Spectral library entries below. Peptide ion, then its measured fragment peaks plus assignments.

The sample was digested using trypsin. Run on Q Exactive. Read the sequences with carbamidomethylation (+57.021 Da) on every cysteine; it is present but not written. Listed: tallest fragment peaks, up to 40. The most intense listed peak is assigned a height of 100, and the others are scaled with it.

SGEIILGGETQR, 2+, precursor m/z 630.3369
```text
175.120,25.6 y1
183.150,22.3
185.165,12.9
187.072,11.3 GE internal
187.144,25.0
193.098,17.4
197.129,9.4
199.181,37.5 II-CO internal
201.124,15.0
211.145,11.0
215.140,14.2 EI-CO internal
221.092,9.9
227.176,15.3 II internal
243.133,11.5 EI internal
274.104,87.9 b3
283.104,12.3
292.169,11.5
342.166,9.2
359.194,16.1 a4
369.179,12.1 b4-H2O
387.188,48.9 b4
398.130,12.4
463.740,10.3
500.276,14.2 b5
517.235,9.5
590.292,17.8 y5
645.296,21.2
647.312,100.0 y6
667.312,15.6
716.333,36.4
731.313,14.1
759.323,9.3
760.397,92.9 y7
768.428,14.1
806.356,11.4
829.422,14.4
873.482,57.8 y8
926.470,30.1
986.574,9.6 y9
1034.465,34.7
```
Assignment confidence: firm, 99%